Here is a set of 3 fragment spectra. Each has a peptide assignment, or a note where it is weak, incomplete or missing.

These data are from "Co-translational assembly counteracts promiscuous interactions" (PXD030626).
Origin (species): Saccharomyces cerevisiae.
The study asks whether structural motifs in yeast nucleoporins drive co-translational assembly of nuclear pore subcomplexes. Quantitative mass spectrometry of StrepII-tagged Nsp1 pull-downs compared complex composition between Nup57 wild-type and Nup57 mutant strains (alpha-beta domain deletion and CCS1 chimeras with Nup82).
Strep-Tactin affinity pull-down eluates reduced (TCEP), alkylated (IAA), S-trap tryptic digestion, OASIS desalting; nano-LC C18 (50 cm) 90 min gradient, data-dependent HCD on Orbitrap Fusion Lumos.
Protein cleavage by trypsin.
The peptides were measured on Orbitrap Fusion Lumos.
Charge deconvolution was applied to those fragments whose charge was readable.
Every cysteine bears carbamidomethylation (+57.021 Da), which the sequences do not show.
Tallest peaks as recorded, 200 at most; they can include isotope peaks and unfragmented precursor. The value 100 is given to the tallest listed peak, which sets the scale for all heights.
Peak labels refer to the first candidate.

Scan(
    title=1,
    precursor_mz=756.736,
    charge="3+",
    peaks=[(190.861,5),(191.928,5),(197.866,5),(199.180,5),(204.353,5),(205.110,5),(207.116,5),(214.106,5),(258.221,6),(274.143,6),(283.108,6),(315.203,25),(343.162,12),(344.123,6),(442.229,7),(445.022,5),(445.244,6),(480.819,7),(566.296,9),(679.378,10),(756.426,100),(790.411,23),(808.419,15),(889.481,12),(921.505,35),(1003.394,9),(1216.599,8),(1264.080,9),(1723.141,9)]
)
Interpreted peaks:
566.30 → y5
679.38 → y6
808.42 → y7
921.51 → y8
790.41 → b7
889.48 → b8
445.24 → b8²⁺
1216.60 → b12-NH3
Shortlist:
#1 KDFTGIQVAADSLIELANAYK with an M+1 precursor [fairly confident]
Calculated monoisotopic mass: 2266.1845 Da
Bonds covered: 6 of 20
Stretches of unproven order: K1-Q7, A9-L13, A17-K21

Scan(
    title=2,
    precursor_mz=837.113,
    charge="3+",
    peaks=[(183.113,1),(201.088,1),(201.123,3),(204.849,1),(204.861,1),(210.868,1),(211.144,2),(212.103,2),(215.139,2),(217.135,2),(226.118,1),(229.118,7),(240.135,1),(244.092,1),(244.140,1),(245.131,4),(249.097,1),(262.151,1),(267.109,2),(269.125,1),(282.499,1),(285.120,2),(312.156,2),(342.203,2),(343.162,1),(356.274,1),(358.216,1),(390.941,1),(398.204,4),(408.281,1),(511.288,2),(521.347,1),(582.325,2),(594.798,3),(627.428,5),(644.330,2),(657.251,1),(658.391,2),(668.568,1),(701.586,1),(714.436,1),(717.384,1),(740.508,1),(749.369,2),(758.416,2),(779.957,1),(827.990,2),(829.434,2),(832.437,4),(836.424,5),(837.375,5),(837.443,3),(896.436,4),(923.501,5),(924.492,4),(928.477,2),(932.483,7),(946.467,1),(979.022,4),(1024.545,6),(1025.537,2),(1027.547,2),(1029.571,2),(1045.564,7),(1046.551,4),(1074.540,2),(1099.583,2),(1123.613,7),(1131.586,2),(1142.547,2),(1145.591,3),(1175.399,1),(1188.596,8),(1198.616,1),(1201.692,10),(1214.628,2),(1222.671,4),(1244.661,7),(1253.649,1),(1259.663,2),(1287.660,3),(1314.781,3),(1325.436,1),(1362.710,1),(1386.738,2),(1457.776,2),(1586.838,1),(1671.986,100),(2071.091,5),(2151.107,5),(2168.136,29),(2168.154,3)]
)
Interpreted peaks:
285.12 → y2
398.20 → y3
511.29 → y4
923.50 → y8
1024.55 → y9
1123.61 → y10
1222.67 → y11
979.02 → y18²⁺
2071.09 → y19
2168.14 → y20
1198.62 → y22²⁺
229.12 → b2
342.20 → b3
1074.54 → b10
1188.60 → b11
1287.66 → b12
1386.74 → b13
1586.84 → b15
267.11 → y2-H2O
2151.11 → y20-NH3
201.12 → a2
1046.55 → a10
1259.66 → a12
269.13 → internal PNG
582.33 → internal PNGSIL
Shortlist:
#1 IDIPNGSILENVVVTGNLQILEH with a sodium ion in place of a proton (+21.982 Da) (unlocalised) [fairly confident]

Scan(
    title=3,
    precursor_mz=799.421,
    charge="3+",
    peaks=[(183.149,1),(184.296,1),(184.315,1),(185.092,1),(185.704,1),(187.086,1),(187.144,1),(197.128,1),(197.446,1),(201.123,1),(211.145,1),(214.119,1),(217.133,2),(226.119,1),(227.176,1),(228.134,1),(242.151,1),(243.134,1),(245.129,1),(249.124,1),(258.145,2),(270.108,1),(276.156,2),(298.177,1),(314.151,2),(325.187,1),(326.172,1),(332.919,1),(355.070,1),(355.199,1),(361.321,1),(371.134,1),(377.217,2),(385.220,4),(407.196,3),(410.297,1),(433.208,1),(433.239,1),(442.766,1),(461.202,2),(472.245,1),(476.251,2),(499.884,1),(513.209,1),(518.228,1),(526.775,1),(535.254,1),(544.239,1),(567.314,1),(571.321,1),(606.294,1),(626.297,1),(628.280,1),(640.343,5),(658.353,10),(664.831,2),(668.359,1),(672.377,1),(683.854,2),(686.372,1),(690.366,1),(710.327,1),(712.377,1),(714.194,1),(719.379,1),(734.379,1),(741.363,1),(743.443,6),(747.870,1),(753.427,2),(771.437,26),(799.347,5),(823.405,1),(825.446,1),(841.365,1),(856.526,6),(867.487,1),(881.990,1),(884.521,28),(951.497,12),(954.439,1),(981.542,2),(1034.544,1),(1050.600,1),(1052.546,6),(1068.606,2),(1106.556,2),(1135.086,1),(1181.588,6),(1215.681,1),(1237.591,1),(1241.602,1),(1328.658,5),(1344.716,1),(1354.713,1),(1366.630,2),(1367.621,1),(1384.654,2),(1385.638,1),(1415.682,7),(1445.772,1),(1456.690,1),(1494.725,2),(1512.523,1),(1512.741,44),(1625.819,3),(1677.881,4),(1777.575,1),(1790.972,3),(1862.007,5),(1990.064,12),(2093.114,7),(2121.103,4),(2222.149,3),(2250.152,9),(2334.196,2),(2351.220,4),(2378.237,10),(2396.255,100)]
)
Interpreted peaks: -
Shortlist: not identified